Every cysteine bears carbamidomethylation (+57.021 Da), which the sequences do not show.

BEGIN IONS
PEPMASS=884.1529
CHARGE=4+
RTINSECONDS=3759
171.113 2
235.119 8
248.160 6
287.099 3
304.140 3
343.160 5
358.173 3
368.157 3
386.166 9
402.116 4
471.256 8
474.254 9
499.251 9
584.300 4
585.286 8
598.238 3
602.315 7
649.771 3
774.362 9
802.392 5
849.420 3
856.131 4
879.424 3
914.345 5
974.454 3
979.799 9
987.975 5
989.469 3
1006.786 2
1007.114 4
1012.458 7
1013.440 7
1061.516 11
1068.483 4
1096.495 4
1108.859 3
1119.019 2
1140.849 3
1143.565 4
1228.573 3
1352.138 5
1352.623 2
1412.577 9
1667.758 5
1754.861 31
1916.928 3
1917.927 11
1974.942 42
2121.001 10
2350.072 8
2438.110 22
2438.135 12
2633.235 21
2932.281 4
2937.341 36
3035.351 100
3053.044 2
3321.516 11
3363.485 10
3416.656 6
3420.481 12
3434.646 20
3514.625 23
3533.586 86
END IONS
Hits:
* IGGDGVPHS[Phospho]PVSNDFGYGGQKRPLEDGDQPETK - 0.95
Mods: phosphorylation on S9 | Calculated mass: 3532.5896 Da | Intensity explained: 73% | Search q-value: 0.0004 | Source protein: Far upstream element-binding protein 1-like (LOC113046008, A0A6P6JSE1) | Residues: 36-68 | Neutral mass: 3532.582 Da | Residues whose order the peaks leave open: G3-D4, G5-V6, P7-V11, S12-N13, G19-R22, P23-D26, G27-D28, P30-E31, T32-K33
Fragment annotation: 171.113: b2; 235.119: PH internal; 248.160: y2; 287.099: GGDG internal; 343.160: b4; 358.173: b8-H2O++; 368.157: FGY internal; 402.116: PHS[Phospho] internal; 471.256: a6; 474.254: y4; 499.251: b6; 584.300: y5-H2O; 585.286: y5-NH3; 598.238: PHS[Phospho]PV internal; 602.315: y5; 774.362: y7; 802.392: b9-H3PO4; 849.420: y15++; 987.975: y18++; 1012.458: y27+++; 1061.516: y19++; 1068.483: a11; 1096.495: b11; 1119.019: y20++; 1140.849: y32+++; 1228.573: y11; 1352.138: y25-H3PO4++; 1412.577: b14; 1754.861: y16; 1917.927: y17; 1974.942: y18; 2438.110: y22; 2932.281: b28; 2937.341: y27-H3PO4; 3035.351: y27; 3363.485: y31; 3420.481: y32; 3533.586: prec

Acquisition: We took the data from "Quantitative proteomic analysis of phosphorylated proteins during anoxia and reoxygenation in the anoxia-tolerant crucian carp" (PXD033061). Sample source (organism): Carassius carassius. The sample: material: brain; extract: phosphopeptides (TiO2 enrichment). The protease used was trypsin. Data acquired on Q Exactive.